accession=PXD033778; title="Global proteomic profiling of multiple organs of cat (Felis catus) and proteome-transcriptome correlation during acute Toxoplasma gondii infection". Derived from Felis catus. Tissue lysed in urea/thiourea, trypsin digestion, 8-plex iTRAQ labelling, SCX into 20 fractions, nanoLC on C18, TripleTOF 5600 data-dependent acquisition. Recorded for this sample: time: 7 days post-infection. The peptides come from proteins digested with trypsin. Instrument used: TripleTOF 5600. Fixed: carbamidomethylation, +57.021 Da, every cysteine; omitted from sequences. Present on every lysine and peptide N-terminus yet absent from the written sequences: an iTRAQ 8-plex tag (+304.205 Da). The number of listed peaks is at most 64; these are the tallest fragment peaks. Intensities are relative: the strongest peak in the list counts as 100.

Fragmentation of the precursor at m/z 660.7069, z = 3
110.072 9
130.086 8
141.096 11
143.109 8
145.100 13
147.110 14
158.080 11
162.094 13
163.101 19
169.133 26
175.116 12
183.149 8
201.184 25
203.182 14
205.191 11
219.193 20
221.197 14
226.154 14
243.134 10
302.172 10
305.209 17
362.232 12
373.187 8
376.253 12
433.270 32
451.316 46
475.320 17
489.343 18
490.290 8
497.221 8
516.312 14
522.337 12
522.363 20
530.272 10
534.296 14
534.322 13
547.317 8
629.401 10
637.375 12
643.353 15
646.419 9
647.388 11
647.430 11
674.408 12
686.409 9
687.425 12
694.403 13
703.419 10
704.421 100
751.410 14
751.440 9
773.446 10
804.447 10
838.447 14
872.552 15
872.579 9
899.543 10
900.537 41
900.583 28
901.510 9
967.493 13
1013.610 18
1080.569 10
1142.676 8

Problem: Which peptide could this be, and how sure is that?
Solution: QTLGPVLESGGDAK
Posterior probability: 99%

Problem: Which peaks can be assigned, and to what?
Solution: 704.421 b4 | 451.316 y1 | 900.537 b6 | 433.270 b1 | 522.363 y2 | 1013.610 b7 | 305.209 tag ion | 872.552 a6 | 838.447 y6 | 516.312 b2-H2O | 967.493 y7 | 694.403 y4 | 534.322 b2 | 637.375 y3 | 1080.569 y8 | 629.401 b3-H2O | 686.409 b4-H2O | 751.440 y5 | 1142.676 b8

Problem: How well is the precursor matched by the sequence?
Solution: From the calculated m/z, 660.7122, an error of -8.1 ppm follows.

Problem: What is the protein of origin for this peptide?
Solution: Oxysterol-binding protein (OSBPL3, A0ABI7YK70), residues 496 to 509.

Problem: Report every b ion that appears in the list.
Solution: b1, b2, b4, b6, b7 and b8.

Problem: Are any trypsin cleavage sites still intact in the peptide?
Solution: No, none.